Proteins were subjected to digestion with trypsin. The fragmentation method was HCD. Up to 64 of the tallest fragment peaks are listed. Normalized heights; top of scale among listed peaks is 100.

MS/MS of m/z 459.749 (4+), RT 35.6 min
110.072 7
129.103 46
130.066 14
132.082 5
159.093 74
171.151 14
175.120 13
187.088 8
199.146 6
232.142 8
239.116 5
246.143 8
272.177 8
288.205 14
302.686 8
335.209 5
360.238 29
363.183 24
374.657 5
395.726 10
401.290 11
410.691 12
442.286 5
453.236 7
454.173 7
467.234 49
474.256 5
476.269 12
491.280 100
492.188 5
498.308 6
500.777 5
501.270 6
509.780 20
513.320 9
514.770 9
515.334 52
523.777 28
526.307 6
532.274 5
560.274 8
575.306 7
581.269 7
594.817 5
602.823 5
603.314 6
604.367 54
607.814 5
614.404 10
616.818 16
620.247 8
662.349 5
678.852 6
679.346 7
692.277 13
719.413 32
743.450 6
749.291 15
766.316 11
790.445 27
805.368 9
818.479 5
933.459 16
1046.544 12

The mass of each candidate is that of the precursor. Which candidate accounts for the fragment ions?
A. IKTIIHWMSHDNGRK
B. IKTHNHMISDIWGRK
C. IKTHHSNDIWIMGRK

C - IKTHHSNDIWIMGRK.

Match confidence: 0.99
Peak annotations: 110.072 [H immonium]; 129.103 [y1-H2O]; 159.093 [W immonium]; 239.116 [internal TH]; 246.143 [y4++]; 302.686 [y5++]; 360.238 [y3]; 395.726 [y6++]; 454.173 [internal HSND]; 467.234 [b8++]; 474.256 [y4-NH3]; 491.280 [y4]; 500.777 [y8-H2O++]; 501.270 [y8-NH3++]; 509.780 [y8++]; 514.770 [b9-H2O++]; 523.777 [b9++]; 532.274 [y13+++]; 604.367 [y5]; 607.814 [b10-H2O++]; 616.818 [b10++]; 678.852 [y11++]; 790.445 [y6]; 933.459 [b8]; 1046.544 [b9]